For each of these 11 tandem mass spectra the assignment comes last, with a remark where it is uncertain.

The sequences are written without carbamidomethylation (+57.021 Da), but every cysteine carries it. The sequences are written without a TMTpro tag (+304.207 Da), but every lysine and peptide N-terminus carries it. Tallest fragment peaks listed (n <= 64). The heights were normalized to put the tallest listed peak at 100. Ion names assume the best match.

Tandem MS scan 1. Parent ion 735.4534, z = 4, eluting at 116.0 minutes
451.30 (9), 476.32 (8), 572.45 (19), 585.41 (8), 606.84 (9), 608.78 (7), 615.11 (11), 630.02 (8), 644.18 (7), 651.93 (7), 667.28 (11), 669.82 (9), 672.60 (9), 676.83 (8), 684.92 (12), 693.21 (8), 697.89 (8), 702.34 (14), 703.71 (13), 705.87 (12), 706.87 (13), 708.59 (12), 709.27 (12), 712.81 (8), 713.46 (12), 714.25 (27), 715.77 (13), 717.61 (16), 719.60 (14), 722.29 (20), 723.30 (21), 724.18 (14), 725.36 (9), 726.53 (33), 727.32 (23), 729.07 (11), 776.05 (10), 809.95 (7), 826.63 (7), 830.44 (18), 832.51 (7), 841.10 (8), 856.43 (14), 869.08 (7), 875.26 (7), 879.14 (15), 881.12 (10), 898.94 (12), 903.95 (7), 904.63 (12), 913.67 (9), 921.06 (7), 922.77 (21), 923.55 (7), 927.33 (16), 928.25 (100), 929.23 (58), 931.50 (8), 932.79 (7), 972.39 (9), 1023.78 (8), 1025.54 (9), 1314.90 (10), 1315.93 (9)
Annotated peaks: [(451.30, "y_1"), (572.45, "y_4++"), (630.02, "y_5++"), (856.43, "y_9++"), (476.32, "b_3++"), (615.11, "b_5++"), (841.10, "b_9++"), (898.94, "b_10++"), (972.39, "b_11++"), (830.44, "b_13+++"), (903.95, "y_10-H2O++")]
Candidate peptides: {"KTLYNNQPIDFLKK": "35%"}

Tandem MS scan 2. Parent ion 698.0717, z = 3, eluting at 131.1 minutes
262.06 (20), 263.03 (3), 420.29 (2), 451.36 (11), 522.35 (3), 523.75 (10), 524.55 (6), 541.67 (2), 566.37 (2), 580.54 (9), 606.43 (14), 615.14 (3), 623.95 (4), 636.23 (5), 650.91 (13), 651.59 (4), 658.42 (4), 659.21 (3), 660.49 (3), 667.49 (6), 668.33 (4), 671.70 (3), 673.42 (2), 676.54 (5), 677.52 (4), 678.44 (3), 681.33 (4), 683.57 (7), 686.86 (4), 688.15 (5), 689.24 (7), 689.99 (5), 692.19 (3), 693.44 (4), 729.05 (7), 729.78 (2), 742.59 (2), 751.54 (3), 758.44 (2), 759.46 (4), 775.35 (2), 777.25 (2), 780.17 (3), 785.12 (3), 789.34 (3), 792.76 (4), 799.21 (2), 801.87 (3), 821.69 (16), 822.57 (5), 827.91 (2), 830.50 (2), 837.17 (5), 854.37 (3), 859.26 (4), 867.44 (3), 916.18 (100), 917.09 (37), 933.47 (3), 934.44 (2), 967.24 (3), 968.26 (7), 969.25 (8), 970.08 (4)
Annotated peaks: none
Candidate peptides: no confident match

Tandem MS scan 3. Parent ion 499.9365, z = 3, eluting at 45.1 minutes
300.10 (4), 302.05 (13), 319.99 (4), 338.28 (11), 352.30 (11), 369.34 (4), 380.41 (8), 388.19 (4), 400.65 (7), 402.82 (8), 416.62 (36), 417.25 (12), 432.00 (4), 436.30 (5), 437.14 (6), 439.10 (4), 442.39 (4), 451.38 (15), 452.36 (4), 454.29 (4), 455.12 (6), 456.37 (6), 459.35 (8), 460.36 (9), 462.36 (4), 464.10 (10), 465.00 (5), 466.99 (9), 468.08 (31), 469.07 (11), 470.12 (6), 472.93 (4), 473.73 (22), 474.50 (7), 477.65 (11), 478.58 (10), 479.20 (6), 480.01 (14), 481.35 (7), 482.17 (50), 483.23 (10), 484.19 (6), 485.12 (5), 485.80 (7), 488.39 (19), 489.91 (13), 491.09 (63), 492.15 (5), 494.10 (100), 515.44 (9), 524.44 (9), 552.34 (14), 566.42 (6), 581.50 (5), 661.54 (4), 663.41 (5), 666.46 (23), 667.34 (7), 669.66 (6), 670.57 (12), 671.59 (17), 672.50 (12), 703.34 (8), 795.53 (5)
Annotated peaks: [(451.38, "y_1"), (552.34, "y_2"), (666.46, "y_3"), (795.53, "y_4"), (466.99, "y_5++"), (566.42, "b_2"), (703.34, "b_3"), (352.30, "b_3++"), (416.62, "b_4++"), (473.73, "b_5++"), (524.44, "b_6++"), (515.44, "b_6-H2O++"), (494.10, "precursor-H2O+++"), (452.36, "y_1 isotope"), (667.34, "y_3 isotope")]
Candidate peptides: {"TCHENTK": "65%"}

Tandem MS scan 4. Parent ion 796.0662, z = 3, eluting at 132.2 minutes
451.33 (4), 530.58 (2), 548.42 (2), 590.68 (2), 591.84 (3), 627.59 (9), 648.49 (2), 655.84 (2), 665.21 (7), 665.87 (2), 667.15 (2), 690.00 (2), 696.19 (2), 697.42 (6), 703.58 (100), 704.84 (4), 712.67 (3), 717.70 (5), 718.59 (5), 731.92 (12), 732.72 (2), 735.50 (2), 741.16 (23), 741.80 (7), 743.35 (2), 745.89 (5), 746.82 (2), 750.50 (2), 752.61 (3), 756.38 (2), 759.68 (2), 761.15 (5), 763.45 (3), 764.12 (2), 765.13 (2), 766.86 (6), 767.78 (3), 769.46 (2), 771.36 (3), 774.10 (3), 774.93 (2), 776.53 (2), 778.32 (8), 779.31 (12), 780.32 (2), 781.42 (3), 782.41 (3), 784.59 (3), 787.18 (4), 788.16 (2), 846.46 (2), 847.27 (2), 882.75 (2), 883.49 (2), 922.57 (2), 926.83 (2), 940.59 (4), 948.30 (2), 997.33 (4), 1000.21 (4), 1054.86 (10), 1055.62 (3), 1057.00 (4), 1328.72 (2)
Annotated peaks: none
Candidate peptides: no confident match

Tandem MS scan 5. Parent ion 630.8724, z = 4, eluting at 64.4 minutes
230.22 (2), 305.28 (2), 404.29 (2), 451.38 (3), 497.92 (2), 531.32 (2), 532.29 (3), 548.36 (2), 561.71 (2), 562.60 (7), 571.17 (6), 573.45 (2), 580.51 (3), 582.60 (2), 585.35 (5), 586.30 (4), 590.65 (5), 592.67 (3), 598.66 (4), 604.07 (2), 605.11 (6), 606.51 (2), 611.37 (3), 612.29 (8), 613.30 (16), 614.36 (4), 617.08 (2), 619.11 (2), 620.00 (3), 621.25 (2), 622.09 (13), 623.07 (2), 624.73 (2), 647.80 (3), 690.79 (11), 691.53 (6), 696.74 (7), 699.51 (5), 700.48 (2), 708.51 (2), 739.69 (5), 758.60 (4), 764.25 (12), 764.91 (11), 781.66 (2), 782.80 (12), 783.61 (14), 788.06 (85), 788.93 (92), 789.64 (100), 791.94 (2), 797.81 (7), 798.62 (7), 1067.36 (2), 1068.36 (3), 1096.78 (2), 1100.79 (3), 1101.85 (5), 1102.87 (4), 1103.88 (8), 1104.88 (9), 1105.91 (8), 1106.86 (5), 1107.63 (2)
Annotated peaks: [(451.38, "y_1"), (580.51, "y_2"), (708.51, "y_3"), (699.51, "y_6++"), (764.25, "y_7++")]
Candidate peptides: {"EKQEQEKQEK": "75%"}

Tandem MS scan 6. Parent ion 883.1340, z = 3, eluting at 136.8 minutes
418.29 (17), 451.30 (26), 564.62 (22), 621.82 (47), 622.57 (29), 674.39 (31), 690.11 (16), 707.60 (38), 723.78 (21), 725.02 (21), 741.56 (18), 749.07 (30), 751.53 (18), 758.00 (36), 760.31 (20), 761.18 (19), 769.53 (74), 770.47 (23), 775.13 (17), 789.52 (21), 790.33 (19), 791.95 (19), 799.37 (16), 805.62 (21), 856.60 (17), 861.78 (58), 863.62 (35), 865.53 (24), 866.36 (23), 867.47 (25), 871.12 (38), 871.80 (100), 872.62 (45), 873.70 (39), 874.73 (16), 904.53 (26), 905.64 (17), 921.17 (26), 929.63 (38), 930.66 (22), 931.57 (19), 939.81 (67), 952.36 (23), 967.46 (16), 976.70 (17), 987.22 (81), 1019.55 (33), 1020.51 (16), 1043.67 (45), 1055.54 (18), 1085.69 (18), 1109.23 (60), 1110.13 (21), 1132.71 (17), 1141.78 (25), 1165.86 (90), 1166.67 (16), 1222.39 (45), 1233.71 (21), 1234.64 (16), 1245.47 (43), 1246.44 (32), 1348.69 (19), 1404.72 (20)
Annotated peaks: none
Candidate peptides: no reliable match

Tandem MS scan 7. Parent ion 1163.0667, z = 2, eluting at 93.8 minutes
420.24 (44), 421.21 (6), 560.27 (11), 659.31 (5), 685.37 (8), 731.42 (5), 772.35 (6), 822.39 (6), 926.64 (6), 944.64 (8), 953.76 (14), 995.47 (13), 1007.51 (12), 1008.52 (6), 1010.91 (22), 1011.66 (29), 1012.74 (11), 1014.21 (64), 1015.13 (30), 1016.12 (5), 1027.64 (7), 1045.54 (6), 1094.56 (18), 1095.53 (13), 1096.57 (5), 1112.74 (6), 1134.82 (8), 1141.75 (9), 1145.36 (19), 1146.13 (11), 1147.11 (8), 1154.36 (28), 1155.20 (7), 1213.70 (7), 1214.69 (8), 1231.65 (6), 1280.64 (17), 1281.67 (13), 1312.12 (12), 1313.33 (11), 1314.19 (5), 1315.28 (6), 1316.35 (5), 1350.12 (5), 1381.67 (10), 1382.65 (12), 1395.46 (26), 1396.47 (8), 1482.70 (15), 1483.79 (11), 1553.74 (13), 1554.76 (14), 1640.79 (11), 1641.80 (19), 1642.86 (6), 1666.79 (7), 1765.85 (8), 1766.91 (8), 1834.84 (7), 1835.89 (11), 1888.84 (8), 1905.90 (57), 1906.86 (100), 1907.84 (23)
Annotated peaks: none
Candidate peptides: no confident match

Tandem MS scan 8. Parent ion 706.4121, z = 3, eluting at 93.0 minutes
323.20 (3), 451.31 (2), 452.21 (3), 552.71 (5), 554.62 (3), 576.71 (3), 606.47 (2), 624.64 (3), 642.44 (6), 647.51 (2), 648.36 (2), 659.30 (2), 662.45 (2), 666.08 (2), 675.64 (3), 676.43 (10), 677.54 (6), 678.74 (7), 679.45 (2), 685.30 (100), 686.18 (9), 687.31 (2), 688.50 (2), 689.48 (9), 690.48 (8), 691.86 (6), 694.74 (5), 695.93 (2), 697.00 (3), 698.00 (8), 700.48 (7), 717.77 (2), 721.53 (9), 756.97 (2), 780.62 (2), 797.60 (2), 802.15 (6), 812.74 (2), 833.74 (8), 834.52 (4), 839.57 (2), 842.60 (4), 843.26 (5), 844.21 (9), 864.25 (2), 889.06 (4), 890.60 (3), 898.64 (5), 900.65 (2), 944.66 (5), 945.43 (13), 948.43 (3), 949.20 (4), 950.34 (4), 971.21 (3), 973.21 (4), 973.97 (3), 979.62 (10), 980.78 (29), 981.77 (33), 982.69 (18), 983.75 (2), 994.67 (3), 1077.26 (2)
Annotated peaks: none
Candidate peptides: none found

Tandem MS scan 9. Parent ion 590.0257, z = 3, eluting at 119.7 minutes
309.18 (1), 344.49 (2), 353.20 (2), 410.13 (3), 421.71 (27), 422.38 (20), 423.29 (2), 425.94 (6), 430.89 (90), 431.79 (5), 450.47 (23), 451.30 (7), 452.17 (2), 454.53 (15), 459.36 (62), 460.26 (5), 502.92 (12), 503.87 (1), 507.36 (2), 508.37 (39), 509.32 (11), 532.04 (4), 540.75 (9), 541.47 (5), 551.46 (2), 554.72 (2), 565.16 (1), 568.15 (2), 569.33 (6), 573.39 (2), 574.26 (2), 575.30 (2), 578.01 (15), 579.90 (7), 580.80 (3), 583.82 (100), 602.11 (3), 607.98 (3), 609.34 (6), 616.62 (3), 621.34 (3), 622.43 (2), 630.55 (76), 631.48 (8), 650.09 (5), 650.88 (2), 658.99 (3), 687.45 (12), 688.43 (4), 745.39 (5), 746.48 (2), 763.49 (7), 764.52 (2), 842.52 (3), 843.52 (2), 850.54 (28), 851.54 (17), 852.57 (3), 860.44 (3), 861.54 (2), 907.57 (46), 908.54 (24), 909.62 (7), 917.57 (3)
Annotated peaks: none
Candidate peptides: no confident match

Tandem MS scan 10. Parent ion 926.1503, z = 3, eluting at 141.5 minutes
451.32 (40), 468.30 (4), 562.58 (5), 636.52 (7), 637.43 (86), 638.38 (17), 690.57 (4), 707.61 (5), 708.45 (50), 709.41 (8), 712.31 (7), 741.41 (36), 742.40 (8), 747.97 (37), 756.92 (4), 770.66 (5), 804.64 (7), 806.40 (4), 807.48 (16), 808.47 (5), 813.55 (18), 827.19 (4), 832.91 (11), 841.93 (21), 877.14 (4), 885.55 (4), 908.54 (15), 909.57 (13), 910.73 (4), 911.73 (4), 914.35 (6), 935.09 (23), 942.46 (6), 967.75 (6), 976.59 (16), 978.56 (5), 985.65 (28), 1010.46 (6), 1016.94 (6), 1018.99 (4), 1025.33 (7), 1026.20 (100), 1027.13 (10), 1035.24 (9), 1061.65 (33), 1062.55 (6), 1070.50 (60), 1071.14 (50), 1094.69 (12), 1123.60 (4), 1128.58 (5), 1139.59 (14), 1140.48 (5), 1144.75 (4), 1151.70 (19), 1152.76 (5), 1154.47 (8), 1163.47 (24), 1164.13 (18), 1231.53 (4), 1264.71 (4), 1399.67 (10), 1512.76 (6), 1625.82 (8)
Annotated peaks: none
Candidate peptides: unassigned

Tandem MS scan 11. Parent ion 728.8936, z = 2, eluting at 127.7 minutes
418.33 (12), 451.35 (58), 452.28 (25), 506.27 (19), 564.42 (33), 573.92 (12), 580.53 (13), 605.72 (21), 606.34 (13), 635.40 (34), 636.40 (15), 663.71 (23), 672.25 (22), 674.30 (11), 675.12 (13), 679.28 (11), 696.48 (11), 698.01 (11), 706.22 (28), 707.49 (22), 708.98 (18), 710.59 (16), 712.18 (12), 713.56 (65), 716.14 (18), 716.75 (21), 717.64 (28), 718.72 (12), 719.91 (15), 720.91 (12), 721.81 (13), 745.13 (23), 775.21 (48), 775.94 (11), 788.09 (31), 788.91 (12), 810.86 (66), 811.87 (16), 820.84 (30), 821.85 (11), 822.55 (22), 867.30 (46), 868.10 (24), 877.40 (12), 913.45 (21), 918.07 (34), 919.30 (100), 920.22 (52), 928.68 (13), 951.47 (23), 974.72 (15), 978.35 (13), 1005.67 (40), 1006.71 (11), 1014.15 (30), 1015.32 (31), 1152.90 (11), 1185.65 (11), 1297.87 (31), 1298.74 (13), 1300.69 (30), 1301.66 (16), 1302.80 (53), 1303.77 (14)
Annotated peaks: [(506.27, "y_4"), (635.40, "y_5"), (877.40, "y_7"), (1005.67, "y_8"), (580.53, "b_2"), (822.55, "b_4"), (951.47, "b_5"), (1185.65, "b_7"), (719.91, "precursor-H2O++"), (636.40, "y_5 isotope"), (1006.71, "y_8 isotope")]
Candidate peptides: {"FQLEEFSPR": "55%"}

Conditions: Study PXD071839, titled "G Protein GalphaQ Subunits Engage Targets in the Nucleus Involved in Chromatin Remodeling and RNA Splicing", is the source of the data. Species of origin: Homo sapiens. Experimental condition: strain: HEK293A; material: cells; extract: streptavidin pulldown of biotinylated proteins; multiplexed conditions: Galphaq(Q209L)-TurboID, Galphaq(wild type)-TurboID, TurboID-CaaX control. Enzymatic digestion was performed using trypsin. MS2 spectra: CID, acquired on Orbitrap Fusion. Fragment masses are of low resolution, good to about 0.5 m/z.